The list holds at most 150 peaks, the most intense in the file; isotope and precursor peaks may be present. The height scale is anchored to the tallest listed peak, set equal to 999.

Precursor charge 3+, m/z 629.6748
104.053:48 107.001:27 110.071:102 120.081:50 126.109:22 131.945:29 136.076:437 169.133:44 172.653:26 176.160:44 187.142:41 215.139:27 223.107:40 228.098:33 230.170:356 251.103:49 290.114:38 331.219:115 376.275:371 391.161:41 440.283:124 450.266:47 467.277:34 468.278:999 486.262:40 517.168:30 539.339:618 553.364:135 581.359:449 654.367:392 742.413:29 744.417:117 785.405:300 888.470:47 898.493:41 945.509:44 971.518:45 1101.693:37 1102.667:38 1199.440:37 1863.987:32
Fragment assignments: 376.275 [y1 +K[TMT6plex]] | 539.339 [y2 +Y] | 654.367 [y3 +D] | 785.405 [y4 +M] | 898.493 [y5 +L] | 331.219 [b1 +[TMT6plex]-T] | 468.278 [b2 +H] | 581.359 [b3 +I] | 744.417 [b4 +Y] | 888.470 [b6 +SG] | 450.266 [b2-H2O] | 971.518 [b7-H2O] | 486.262 [b7-H2O^2] | 440.283 [a2] | 553.364 [a3] | 187.142 [internal-TL-CO] | 215.139 [internal-TL] | 223.107 [internal-YS-CO] | 251.103 [internal-YS] | 104.053 [Imm-M] | 110.071 [Imm-H] | 136.076 [Imm-Y] | 230.170 [tag ion]
Interpretation: [TMT6plex]-THIYSGTLMDYK[TMT6plex] (almost certain)
PTMs: a TMT 6/10/11-plex tag on the N-terminus and a TMT 6/10/11-plex tag on K12 | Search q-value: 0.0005 | Source protein: Tyrosine-protein kinase JAK1 (JAK1, P23458) | Species: Homo sapiens

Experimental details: Source organism: Homo sapiens. The enzyme used for digestion was trypsin.